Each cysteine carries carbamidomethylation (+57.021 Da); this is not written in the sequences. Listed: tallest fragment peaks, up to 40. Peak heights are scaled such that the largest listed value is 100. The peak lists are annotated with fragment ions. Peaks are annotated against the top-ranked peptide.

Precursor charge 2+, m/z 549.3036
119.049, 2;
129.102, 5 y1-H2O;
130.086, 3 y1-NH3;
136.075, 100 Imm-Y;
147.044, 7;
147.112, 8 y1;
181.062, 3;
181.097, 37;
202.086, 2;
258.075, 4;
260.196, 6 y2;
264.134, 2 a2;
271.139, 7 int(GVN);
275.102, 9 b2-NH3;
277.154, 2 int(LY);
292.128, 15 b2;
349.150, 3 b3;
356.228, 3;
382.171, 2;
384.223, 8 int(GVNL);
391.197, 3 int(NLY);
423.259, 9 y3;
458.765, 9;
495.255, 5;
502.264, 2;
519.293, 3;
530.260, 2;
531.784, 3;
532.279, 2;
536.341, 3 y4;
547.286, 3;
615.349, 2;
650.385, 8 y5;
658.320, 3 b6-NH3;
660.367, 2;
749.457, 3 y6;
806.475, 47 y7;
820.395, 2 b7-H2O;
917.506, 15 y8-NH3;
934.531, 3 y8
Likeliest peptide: YQGVNLYLK
ID confidence: 99%
Also possible: none in contention
PTMs: none | Elemental formula: C52H80N12O14 | Monoisotopic mass: 1096.5917 Da | Intensity explained: 74% | Cleavages seen: 8 of 8 | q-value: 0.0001 | Measured neutral mass: 1096.593 Da | Order not shown by the fragments: none

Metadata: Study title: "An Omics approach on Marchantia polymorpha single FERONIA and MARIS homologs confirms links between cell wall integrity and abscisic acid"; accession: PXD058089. Organism(s): Marchantia polymorpha. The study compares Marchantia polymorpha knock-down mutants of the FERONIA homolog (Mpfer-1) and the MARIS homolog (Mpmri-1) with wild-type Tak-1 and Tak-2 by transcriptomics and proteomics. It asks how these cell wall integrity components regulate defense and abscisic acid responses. Recorded for this sample: run type: fraction series; material: thallus with rhizoids; pooled conditions: Tak-1, Tak-2, Mpfer-1, Mpmri-1; extract: strong cation exchange fractionation; fraction: SCX fraction 7. The protease used was trypsin. The instrument was Q Exactive Plus, and the fragmentation method was HCD.